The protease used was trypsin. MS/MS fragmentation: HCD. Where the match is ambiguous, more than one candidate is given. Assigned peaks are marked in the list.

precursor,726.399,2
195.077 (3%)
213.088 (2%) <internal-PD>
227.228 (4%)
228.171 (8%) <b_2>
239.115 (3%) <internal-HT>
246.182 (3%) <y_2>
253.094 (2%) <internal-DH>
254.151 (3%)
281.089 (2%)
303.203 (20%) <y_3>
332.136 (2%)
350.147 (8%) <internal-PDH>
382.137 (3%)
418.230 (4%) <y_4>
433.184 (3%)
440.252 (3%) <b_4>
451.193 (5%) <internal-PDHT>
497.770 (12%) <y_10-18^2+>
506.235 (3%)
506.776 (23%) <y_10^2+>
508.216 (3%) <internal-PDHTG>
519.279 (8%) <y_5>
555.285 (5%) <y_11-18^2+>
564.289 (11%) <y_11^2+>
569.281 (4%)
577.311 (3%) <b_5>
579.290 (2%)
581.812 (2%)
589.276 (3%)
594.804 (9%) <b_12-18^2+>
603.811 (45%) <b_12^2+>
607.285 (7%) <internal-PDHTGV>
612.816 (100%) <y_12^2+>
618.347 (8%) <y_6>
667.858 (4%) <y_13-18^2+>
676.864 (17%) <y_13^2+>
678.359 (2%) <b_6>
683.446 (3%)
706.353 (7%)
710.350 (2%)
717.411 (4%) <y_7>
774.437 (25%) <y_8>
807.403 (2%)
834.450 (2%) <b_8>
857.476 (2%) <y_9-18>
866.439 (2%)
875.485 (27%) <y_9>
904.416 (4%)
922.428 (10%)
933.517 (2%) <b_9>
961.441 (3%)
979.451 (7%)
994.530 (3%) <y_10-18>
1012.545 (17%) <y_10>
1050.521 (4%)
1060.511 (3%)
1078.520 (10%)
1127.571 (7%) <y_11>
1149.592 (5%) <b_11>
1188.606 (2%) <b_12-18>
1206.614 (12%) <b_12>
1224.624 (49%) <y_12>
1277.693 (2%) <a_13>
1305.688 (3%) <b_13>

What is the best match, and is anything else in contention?
VKPDHTGVVTDGVK
Reliability: secure, 99%
Next best: none close

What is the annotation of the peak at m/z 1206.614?
The ion at m/z 1206.614 is b_12, corresponding to the first 12 residues (VKPDHTGVVTDG), charge 1+.